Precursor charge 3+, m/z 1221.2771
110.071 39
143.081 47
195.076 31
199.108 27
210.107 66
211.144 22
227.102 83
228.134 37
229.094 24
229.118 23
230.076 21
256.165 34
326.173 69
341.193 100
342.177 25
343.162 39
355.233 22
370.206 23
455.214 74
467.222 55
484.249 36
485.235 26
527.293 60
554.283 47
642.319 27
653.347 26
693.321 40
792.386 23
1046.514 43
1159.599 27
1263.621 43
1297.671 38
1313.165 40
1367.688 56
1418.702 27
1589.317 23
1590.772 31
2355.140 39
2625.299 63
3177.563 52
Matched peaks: {"y3": 341.193, "int(PE)": 227.102, "int(PEVE)": 455.214, "int(PEV)": 326.173, "y24": 2625.299, "y5": 527.293, "y12": 1367.688, "y8++": 467.222, "int(PEVEV)": 554.283, "b2": 143.081, "y23++": 1263.621, "y9": 1046.514, "y24++": 1313.165, "b7-NH3": 693.321, "immonium H": 110.071, "int(LN)": 228.134, "b5": 484.249, "b3": 256.165, "int(PE-CO)": 199.108, "y6": 642.319, "y10": 1159.599, "y26-NH3++": 1418.702, "int(PEVEVV)": 653.347, "int(LNN)": 342.177, "int(NN)": 229.094, "b4": 370.206, "int(EV)": 229.118, "b8-NH3": 792.386, "int(LLQ)": 355.233}
Peptide: AALNNPEVEVVAVN[Deamidated]DLTDANMLAHLLQYDSVHGK
Confidence in the match: 0.35
Not ruled out: AALNNPEVEVVAVNDLTDAN[Deamidated]MLAHLLQYDSVHGK [0.35]; AALNN[Deamidated]PEVEVVAVNDLTDANMLAHLLQYDSVHGK [0.05]
These differ only in where the modification sits.
Measured neutral mass: 3660.809 Da

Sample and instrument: Material from Bacillus subtilis subsp. subtilis str. 168 was analysed. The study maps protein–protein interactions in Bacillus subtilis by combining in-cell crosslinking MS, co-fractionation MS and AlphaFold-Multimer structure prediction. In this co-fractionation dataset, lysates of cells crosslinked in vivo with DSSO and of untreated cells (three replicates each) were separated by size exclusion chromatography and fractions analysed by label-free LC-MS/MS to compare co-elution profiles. Enzyme: trypsin. The experiment used Q Exactive as its mass spectrometer.